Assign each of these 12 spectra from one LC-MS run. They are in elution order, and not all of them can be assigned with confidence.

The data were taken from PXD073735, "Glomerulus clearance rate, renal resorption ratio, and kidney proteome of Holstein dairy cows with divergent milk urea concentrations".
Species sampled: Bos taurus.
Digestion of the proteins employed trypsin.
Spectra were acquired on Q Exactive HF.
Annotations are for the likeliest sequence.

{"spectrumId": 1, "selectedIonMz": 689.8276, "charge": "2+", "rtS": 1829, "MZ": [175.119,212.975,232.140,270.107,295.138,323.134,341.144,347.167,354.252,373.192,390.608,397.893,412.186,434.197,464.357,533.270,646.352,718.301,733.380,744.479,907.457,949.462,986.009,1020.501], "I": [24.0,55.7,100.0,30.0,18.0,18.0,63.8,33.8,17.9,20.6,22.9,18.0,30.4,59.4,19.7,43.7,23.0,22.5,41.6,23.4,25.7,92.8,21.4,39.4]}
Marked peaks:
* 175.119 = y1 +R
* 232.140 = y2 +G
* 347.167 = y3 +N(deam)
* 434.197 = y4 +S
* 533.270 = y5 +V
* 646.352 = y6 +L
* 733.380 = y7 +S
* 949.462 = y9 +SE
* 1020.501 = y10 +A
* 270.107 = b3-H2O
* 341.144 = b4-H2O
* 412.186 = b5-H2O
Ranking:
1. EASAASESLVSN(deam)GR (prob. 0.99)
PTMs: deamidation on N12
Error: +2.5 ppm
Protein match: Basement membrane-specific heparan sulfate proteoglycan core protein (LAMA1, F1MEG3)
Position in protein: 1933-1946
Observed mass: 1377.641 Da
Residues the ladder does not order: E1-A4, S6-E7

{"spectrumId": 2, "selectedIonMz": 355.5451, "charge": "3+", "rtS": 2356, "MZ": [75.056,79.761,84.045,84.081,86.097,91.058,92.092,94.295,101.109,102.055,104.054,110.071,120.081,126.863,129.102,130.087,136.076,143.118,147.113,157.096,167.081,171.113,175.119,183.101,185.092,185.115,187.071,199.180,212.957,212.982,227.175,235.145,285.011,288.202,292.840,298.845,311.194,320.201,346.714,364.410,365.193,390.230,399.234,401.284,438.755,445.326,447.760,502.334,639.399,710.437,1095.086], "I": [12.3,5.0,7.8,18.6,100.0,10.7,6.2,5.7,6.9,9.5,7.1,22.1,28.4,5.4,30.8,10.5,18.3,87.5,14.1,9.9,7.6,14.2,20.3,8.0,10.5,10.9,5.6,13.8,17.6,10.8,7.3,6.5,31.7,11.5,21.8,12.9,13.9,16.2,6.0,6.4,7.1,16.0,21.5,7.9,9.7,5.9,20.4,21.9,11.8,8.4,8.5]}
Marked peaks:
* 175.119 = y1 +R
* 288.202 = y2 +L
* 401.284 = y3 +L
* 502.334 = y4 +T
* 639.399 = y5 +H
* 320.201 = y5++
* 710.437 = y6 +A
* 399.234 = y7++ +S
* 447.760 = y8++ +P
* 298.845 = y8+++
* 171.113 = b2 +GI
* 311.194 = y5-H2O++
* 346.714 = y6-H2O++
* 390.230 = y7-H2O++
* 438.755 = y8-H2O++
* 143.118 = a2
* 157.096 = internal-PS-CO
* 167.081 = internal-PS-H2O
* 185.092 = internal-PS
* 199.180 = internal-LL-CO
* 227.175 = internal-LL
* 86.097 = Imm-L/I
* 110.071 = Imm-H
Ranking:
1. GIPSAHTLLR (prob. 0.99)
PTMs: none
Error: -0.3 ppm
Protein match: Alpha-aminoadipic semialdehyde synthase, mitochondrial (AASS, A8E657)
Position in protein: 713-722
Observed mass: 1063.613 Da
Residues the ladder does not order: G1-I2

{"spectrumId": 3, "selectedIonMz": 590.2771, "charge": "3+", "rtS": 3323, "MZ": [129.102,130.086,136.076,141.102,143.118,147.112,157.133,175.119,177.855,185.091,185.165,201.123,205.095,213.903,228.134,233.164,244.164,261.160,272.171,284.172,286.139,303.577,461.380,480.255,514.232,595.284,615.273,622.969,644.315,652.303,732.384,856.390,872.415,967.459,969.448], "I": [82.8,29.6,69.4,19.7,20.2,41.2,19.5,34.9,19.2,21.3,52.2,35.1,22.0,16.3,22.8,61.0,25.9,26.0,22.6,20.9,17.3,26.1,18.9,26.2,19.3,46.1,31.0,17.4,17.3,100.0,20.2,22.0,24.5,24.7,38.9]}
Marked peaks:
* 175.119 = y1 +R
* 480.255 = y4 +GFT
* 595.284 = y5 +D
* 652.303 = y6 +G
* 856.390 = y8 +GF
* 969.448 = b9
Ranking:
1. KPDLVDDEGFGDGFTR with an M+1 precursor (prob. 0.90)
PTMs: none
Protein match: 2-oxoglutarate and iron dependent oxygenase domain containing 2 (OGFOD2, E1BBA9)
Position in protein: 323-338
Observed mass: 1767.809 Da (M+1 peak)
Residues the ladder does not order: K1-E8, G13-T15

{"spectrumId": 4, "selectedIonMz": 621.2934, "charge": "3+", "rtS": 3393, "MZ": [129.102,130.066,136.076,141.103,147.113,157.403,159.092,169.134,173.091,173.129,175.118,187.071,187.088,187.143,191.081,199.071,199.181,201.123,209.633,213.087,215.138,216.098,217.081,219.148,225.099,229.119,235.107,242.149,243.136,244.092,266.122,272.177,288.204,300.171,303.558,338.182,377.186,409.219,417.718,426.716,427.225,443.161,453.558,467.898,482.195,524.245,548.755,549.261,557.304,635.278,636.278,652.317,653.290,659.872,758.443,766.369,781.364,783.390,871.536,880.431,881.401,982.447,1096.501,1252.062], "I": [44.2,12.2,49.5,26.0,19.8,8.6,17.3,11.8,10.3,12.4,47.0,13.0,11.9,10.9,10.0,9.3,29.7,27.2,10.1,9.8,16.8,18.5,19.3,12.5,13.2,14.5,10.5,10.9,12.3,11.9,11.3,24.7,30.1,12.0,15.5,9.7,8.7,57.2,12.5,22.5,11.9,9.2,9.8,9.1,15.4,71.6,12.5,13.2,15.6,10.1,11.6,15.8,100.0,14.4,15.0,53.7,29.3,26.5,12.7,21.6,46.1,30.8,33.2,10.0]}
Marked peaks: none
Ranking: unassigned
Observed mass: 1860.858 Da

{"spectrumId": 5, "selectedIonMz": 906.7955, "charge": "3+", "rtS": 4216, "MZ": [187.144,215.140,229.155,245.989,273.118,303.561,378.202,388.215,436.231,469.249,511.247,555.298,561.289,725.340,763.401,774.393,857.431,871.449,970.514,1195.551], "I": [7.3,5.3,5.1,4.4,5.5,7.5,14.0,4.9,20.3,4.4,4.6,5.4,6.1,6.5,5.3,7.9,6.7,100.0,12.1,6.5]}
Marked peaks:
* 561.289 = y5
* 774.393 = y8 +GGV
* 871.449 = y9 +P
* 436.231 = y9++
* 970.514 = y10 +V
* 215.140 = b2 +TI
* 378.202 = b3 +Y
* 763.401 = b7
* 1195.551 = b11
* 187.144 = a2
* 273.118 = internal-SGQ
Ranking:
1. TIYISGQLGM(ox)DPASGQLVPGGVAE(me)EAK (prob. 0.20)
2. TIYISGQLGM(ox)DPASGQLVPGGVAEE(me)AK (prob. 0.20)
Localization is not certain.
Observed mass: 2717.365 Da

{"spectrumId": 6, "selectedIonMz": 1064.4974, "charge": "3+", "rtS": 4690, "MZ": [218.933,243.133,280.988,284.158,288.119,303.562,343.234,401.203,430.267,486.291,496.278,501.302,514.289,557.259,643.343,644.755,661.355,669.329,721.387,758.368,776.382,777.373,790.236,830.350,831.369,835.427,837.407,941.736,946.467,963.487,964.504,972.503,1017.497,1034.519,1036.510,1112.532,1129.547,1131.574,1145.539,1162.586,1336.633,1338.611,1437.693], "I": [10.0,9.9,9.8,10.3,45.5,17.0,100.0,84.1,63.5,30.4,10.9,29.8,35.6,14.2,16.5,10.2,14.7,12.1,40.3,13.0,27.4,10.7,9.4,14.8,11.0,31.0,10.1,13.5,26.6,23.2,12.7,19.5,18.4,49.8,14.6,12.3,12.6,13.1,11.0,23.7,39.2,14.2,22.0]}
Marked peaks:
* 343.234 = y3 +PVK
* 430.267 = y4 +S
* 501.302 = y5 +A
* 721.387 = y7 +GY
* 835.427 = y8 +N
* 963.487 = y9 +Q
* 1034.519 = y10 +A
* 1162.586 = y11 +Q
* 1336.633 = y12 +C(pam)
* 1437.693 = y13 +T
* 1338.611 = y25++
* 288.119 = b3 +TGE
* 401.203 = b4 +L
* 514.289 = b5 +I
* 661.355 = b6 +F
* 776.382 = b7 +D
* 972.503 = b9 +PV
* 946.467 = y9-NH3
* 1017.497 = y10-NH3
* 496.278 = b5-H2O
* 643.343 = b6-H2O
* 758.368 = b7-H2O
* 486.291 = a5
* 243.133 = internal-EL
* 284.158 = internal-PVS
* 557.259 = internal-PVSASD
Ranking:
1. TGELIFDPVSASDTGDFTC(pam)QAQNGYASPVK with an M+2 precursor (prob. 0.99)
PTMs: propionamide on C19
Protein match: Junctional adhesion molecule A (F11R, Q9XT56)
Position in protein: 193-222
Observed mass: 3190.470 Da (M+2 peak)
Residues the ladder does not order: T1-E3, P8-V9, S10-F17, G24-Y25, P28-K30

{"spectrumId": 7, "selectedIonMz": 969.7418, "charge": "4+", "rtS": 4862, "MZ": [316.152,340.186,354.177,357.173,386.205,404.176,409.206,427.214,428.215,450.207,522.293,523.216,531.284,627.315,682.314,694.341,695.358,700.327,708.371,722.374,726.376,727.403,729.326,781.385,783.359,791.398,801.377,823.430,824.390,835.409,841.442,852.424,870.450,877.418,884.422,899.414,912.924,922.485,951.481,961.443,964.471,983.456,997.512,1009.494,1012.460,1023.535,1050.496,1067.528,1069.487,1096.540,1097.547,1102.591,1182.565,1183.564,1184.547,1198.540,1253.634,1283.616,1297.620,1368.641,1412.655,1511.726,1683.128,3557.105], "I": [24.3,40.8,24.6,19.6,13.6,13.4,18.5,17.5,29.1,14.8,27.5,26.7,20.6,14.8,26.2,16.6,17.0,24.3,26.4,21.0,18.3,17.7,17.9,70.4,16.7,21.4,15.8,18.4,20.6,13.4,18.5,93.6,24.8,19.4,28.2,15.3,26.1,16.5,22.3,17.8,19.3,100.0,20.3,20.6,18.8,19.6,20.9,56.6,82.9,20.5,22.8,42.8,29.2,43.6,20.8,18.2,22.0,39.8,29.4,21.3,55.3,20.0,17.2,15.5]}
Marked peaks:
* 531.284 = y4
* 694.341 = y5 +Y
* 781.385 = y6 +S
* 852.424 = y7 +A
* 983.456 = y8 +M
* 1096.540 = y9 +I
* 1183.564 = y10 +S
* 1297.620 = y11 +N
* 1368.641 = y12 +A
* 884.422 = y16++
* 912.924 = y17++ +G
* 1067.528 = y20++ +PVL
* 427.214 = b4
* 726.376 = b6 +IW
* 386.205 = y3-NH3
* 835.409 = y7-NH3
* 409.206 = b4-H2O
* 522.293 = b5-H2O
* 708.371 = b6-H2O
* 922.485 = b8-H2O
* 1023.535 = b9-H2O
* 340.186 = internal-LPE
* 354.177 = internal-PQQ
* 357.173 = internal-SATP
* 1097.547 = y9 isotope
Ranking:
1. SLPEIWTLTPQQSSATPVLGPNSTANSIMASYQQQK with an M+2 precursor (prob. 0.90)
PTMs: none
Protein match: Elongator complex protein 1 (ELP1, E1BBQ3)
Position in protein: 1269-1304
Observed mass: 3874.938 Da (M+2 peak)
Residues the ladder does not order: S1-E4, I5-W6, T7-T16, P17-L19, P21-T24, Q33-K36

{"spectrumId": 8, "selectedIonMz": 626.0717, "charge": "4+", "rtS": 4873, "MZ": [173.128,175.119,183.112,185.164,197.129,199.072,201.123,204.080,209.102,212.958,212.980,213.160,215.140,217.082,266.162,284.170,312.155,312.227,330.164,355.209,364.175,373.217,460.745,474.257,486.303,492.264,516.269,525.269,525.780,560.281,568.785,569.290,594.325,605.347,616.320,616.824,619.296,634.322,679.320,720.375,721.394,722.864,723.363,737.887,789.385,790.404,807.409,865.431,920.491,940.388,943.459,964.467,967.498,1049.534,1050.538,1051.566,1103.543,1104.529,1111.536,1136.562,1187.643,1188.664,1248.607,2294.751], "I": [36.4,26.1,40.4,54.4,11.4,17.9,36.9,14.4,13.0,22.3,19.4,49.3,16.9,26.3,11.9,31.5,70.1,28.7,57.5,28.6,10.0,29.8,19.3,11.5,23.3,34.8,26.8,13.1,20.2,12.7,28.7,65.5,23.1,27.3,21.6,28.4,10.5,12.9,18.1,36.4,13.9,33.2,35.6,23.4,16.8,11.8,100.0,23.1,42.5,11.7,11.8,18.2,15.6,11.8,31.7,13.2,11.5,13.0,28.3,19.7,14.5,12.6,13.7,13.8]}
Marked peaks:
* 175.119 = y1 +R
* 373.217 = y3 +TP
* 486.303 = y4 +I
* 964.467 = y8
* 1111.536 = y9 +F
* 1248.607 = y10 +H
* 722.864 = y12++ +PV
* 865.431 = y15++ +N(deam)GL
* 213.160 = b2 +VI
* 312.227 = b3 +V
* 943.459 = b9
* 355.209 = y3-H2O
* 1136.562 = b11-NH3
* 185.164 = a2
* 723.363 = y12++ isotope
Ranking:
1. VIVVGC(pam)EN(deam)GLPVHFDESFITPR with an M+1 precursor (prob. 0.90)
PTMs: propionamide on C6 and deamidation on N8
Protein match: Angiogenin-1 (ANG1, P10152)
Position in protein: 126-147
Observed mass: 2500.258 Da (M+1 peak)
Residues the ladder does not order: V1-I2, V4-E7, N8-G9, P11-V12, D15-F18, T20-P21

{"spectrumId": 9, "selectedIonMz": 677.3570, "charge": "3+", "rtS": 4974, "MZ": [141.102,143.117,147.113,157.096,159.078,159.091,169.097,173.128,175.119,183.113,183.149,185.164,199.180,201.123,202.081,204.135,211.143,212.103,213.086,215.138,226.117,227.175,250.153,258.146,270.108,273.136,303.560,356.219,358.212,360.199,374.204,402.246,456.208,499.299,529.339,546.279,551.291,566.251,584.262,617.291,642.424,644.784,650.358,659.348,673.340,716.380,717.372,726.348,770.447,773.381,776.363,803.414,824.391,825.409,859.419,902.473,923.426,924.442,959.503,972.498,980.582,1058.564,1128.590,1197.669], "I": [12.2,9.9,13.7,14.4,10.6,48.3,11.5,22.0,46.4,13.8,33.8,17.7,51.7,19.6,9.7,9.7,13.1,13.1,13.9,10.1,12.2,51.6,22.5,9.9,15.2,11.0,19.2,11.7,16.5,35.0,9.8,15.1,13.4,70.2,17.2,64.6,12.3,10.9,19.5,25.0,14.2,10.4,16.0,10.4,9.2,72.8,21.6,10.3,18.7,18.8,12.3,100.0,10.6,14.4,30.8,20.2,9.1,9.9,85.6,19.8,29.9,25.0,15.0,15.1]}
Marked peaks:
* 175.119 = y1 +R
* 360.199 = y3 +GQ
* 546.279 = y4 +W
* 716.380 = y6 +GI
* 803.414 = y7 +S
* 902.473 = y8 +V
* 959.503 = y9 +G
* 1058.564 = y10 +V
* 227.175 = b2 +LL
* 356.219 = b3 +E
* 859.419 = b8
* 972.498 = b9 +L
* 1128.590 = b11 +VG
* 199.180 = a2
* 157.096 = internal-VG
* 258.146 = internal-SGI
* 270.108 = internal-PGD
* 617.291 = internal-PGDSFL
* 159.091 = Imm-W
Ranking:
1. LLEPGDSFLVGVSGIWGQR (prob. 0.99)
PTMs: none
Error: -6.9 ppm
Protein match: Alanine--glyoxylate aminotransferase (AGXT, A7MBF1)
Position in protein: 115-133
Observed mass: 2029.049 Da
Residues the ladder does not order: P4-F8, G14-I15, G17-Q18

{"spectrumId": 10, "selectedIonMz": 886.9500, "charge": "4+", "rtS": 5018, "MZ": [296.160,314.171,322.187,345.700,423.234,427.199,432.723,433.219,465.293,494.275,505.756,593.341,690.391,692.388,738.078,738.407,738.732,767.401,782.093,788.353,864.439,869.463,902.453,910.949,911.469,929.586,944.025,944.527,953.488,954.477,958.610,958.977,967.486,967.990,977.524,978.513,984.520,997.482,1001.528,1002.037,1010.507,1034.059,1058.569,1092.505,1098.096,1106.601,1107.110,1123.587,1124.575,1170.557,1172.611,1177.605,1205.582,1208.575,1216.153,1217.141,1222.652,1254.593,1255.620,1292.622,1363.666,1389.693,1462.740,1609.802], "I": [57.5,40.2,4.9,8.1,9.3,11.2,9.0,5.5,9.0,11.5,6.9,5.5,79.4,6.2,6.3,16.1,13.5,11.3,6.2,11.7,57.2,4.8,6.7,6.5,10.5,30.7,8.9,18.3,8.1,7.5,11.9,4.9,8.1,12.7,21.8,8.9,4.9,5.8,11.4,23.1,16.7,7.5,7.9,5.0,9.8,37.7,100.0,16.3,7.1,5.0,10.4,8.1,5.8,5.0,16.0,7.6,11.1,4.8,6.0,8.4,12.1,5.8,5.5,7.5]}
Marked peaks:
* 322.187 = y2 +FR
* 423.234 = y3 +T
* 494.275 = y4 +A
* 593.341 = y5 +V
* 690.391 = y6 +P
* 345.700 = y6++
* 864.439 = y7 +C(pam)
* 432.723 = y7++
* 977.524 = y8 +L
* 1177.605 = y10 +AE
* 1292.622 = y11 +D
* 1363.666 = y12 +A
* 1462.740 = y13 +V
* 1609.802 = y14 +F
* 767.401 = b8
* 953.488 = b9 +W
* 1010.507 = b10 +G
* 505.756 = b10++
* 1123.587 = b11 +L
* 1222.652 = b12 +V
* 967.990 = b19++
* 958.977 = b19-H2O++
* 296.160 = internal-AEL-H2O
* 314.171 = internal-AEL
Ranking:
1. VHTASTGLWGLVNN(deam)AGQNIFVADAELC(pam)PVATFR with an M+1 precursor (prob. 0.25)
2. VHTASTGLWGLVN(deam)NAGQNIFVADAELC(pam)PVATFR with an M+1 precursor (prob. 0.20)
3. VHTASTGLWGLVNNAGQNIFVADAELC(pam)PVATFR with an M+2 precursor (prob. 0.20)
4. VHTASTGLWGLVNNAGQN(deam)IFVADAELC(pam)PVATFR with an M+1 precursor (prob. 0.15)
The 1 Da shift has two readings: isotope or deamidation.
Protein match: 11-beta-hydroxysteroid dehydrogenase type 2 (HSD11B2, F1N3U0)
Position in protein: 154-186
Observed mass: 3543.771 Da (M+1 peak)

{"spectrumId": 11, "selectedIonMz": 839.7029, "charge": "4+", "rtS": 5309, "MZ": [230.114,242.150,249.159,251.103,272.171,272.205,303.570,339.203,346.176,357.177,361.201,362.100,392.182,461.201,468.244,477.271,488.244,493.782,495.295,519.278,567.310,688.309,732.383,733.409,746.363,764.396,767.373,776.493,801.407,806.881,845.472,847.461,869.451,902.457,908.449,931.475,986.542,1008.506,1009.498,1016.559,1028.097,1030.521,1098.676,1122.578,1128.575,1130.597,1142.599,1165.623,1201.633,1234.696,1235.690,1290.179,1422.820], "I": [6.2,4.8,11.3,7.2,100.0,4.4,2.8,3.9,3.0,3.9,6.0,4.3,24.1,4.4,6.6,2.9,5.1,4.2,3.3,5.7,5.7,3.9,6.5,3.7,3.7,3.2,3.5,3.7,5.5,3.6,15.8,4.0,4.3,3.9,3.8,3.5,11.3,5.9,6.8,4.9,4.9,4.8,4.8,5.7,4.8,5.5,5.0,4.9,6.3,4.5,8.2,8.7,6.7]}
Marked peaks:
* 272.171 = y2 +PR
* 1098.676 = y9
* 1422.820 = y12 +PNI
* 1234.696 = y22++
* 392.182 = b3 +IDY
* 1128.575 = b20++
* 1290.179 = b23++ +PLL
* 362.100 = internal-MDD
Ranking:
1. IDYISYMDDLASFIGVKPNIPLLFIKDPR with an M+2 precursor (prob. 0.50)
Observed mass: 3354.782 Da (M+2 peak)

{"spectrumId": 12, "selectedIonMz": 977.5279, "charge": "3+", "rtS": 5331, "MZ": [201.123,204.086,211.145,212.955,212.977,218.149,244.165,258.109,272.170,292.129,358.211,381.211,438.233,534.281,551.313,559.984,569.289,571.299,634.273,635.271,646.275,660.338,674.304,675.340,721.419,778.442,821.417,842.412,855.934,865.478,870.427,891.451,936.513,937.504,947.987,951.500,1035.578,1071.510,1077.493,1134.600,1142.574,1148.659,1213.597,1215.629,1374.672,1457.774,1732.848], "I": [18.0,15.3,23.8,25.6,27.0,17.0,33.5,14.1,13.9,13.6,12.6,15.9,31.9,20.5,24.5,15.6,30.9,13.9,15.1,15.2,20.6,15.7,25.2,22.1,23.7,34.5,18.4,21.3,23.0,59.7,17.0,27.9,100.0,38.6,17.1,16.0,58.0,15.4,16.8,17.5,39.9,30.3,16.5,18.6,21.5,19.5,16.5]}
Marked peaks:
* 218.149 = y2 +AK
* 381.211 = y3 +Y
* 438.233 = y4 +G
* 551.313 = y5 +I
* 721.419 = y7 +GI
* 778.442 = y8 +G
* 865.478 = y9 +S
* 936.513 = y10 +A
* 1035.578 = y11 +V
* 1148.659 = y12 +L
* 569.289 = b6
* 855.934 = b16++
* 891.451 = b17++ +A
* 947.987 = b18++ +L
* 201.123 = y2-NH3
* 292.129 = internal-GYA
* 534.281 = internal-PLHW
Ranking:
1. DSGPLVPLHWLGFGYAALVASGGIIGYAK with an M+1 precursor (prob. 0.90)
PTMs: none
Protein match: Transmembrane protein 14C (TMEM14C, Q3ZCI1)
Position in protein: 4-32
Observed mass: 2929.562 Da (M+1 peak)
Residues the ladder does not order: D1-V6, P7-A16, G23-I24, A28-K29